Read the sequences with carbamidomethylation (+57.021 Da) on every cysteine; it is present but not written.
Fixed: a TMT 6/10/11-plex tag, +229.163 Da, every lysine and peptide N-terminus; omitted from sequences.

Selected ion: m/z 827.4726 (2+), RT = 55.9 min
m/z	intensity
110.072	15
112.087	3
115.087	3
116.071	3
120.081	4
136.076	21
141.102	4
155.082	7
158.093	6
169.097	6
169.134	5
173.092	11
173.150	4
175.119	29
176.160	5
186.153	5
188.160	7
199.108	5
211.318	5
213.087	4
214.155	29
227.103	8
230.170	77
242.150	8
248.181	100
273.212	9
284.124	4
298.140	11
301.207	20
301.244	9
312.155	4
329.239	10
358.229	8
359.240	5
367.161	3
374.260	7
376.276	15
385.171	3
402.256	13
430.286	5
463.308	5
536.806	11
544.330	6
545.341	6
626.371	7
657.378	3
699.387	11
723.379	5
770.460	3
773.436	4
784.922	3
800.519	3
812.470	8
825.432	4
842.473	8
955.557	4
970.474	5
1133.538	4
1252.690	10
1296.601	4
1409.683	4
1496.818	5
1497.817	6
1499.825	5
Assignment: ATPAEIPAESVLAR (0.99)
PTMs: only the fixed ones
Elemental formula: C70[13C]4H125N18[15N]O23
Calculated monoisotopic mass: 1652.9300 Da
Bond coverage: 7 of 13
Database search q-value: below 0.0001
Order taken from the database: P3-E5, P7-E9, S10-V11, L12-A13
What each peak is: 230.17 is intact tag | 175.12 is y(1) | 301.21 is b(1) | 402.26 is b(2) | 298.14 is PAE internal | 699.39 is b(5) | 1252.69 is y(12) | 273.21 is a(1) | 842.47 is y(8) | 812.47 is b(6) | 374.26 is a(2) | 158.09 is y(1)-NH3 | 545.34 is y(5) | 359.24 is y(3) | 955.56 is y(9) | 112.09 is imm. R-NH3 | 385.17 is PAES internal

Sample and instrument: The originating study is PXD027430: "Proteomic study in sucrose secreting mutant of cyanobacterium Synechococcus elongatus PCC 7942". The sample originates from Synechococcus elongatus PCC 7942 = FACHB-805. Conditions of this sample: strain: PCC 7942. The protease used was trypsin. Spectra were acquired on Q Exactive HF.